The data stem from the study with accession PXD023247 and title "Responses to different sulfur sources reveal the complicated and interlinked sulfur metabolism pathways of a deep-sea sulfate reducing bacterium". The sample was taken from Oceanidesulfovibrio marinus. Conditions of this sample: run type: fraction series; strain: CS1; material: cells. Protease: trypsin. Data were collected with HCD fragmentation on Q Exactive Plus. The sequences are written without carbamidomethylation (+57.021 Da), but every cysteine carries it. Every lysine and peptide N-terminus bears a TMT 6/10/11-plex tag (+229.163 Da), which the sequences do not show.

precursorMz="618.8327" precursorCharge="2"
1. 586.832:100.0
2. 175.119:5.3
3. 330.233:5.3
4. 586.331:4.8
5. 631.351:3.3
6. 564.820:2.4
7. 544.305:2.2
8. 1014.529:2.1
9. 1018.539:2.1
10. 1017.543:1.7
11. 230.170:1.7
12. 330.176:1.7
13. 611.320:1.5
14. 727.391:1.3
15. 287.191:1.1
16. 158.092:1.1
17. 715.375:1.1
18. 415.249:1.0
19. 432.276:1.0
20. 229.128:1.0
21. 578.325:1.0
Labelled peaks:
y1 +R 175.119
b1 +G 287.191
b2 +Q 415.249
y1-17 158.092
y2-17 229.128
y3-17 330.176
b5-64 727.391
p-64^2 586.832
tag ion 230.170
Hits:
1) GQTM[+15.9949]QVTAR | 90%
Formula: C47[13C]4H90N15[15N]O17S
Theoretical neutral mass: 1235.6495 Da
Precursor error: +1.1 ppm
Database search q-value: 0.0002